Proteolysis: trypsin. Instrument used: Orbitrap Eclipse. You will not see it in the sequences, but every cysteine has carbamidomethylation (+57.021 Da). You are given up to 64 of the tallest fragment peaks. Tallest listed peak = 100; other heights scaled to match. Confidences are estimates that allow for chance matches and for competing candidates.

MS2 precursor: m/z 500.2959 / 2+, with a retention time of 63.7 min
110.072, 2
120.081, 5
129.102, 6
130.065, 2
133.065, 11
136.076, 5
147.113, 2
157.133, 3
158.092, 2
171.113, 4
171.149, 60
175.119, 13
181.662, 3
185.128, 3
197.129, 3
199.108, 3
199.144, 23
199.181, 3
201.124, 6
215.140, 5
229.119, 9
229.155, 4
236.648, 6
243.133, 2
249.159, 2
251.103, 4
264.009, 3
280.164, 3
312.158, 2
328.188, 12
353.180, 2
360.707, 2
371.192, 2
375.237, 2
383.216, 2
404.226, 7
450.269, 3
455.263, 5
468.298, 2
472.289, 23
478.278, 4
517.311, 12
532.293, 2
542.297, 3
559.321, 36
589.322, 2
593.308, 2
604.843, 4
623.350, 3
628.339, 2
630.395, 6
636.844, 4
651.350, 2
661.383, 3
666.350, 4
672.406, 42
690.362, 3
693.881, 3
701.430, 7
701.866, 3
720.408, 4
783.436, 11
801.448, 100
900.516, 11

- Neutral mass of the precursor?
  Subtract 1.00728 from the m/z and multiply the result by 2: 998.577 Da.

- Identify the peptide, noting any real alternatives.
  VVELSPSLR, probability 99%

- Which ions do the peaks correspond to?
  175.119 y1 +R, 375.237 y3 +SL, 472.289 y4 +P, 236.648 y4++, 559.321 y5 +S, 280.164 y5++, 672.406 y6 +L, 801.448 y7 +E, 900.516 y8 +V, 199.144 b2 +VV, 328.188 b3 +E, 158.092 y1-NH3, 455.263 y4-NH3, 542.297 y5-NH3, 783.436 y7-H2O, 171.149 a2, 201.124 LS internal, 215.140 EL-CO internal, 229.119 VE internal, 243.133 EL internal

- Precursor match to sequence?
  We calculate m/z 500.2953, so the error is +1.2 ppm.

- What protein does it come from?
  2'-acyl-2-O-sulfo-trehalose (hydroxy)phthioceranyltransferase PapA1 (papA1, P9WIK9), residues 367 to 375.